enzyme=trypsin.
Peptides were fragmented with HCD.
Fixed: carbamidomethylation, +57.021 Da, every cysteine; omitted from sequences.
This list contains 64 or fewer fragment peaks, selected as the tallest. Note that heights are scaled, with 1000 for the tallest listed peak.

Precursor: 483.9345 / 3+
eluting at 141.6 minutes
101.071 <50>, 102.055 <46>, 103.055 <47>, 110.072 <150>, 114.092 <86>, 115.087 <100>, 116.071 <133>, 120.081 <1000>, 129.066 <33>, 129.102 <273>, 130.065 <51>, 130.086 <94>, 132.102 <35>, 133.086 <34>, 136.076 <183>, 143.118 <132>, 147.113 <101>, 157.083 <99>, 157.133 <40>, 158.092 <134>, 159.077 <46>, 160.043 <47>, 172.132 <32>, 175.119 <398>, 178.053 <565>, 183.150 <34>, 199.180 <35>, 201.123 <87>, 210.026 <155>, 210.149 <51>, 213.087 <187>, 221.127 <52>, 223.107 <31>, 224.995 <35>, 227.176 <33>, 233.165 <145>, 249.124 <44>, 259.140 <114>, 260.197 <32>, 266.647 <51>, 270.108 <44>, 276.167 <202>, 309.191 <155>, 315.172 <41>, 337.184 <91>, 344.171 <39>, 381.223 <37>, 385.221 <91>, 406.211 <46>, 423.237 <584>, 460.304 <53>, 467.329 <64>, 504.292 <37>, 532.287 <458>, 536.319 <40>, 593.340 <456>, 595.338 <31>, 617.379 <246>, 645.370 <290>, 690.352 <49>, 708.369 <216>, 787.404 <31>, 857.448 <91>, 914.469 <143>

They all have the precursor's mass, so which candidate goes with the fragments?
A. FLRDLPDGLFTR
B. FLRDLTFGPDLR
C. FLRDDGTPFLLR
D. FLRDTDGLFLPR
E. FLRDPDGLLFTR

A; FLRDLPDGLFTR. Ion types: b and y; matched: 11 for A, 4 for B, 3 for C, 3 for D and 8 for E.

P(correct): 99%
Annotation: 120.081 is Imm-F | 158.092 is y1-NH3 | 175.119 is y1 | 213.087 is int PD | 221.127 is int FT-CO | 233.165 is a2 | 249.124 is int FT | 259.140 is y2-NH3 | 266.647 is b4(2+) | 270.108 is int PDG | 276.167 is y2 | 385.221 is int LRD | 406.211 is y3-NH3 | 423.237 is y3 | 504.292 is a4 | 532.287 is b4 | 536.319 is y4 | 593.340 is y5 | 617.379 is a5 | 645.370 is b5 | 690.352 is y6-H2O | 708.369 is y6 | 787.404 is y7-H2O | 857.448 is b7 | 914.469 is b8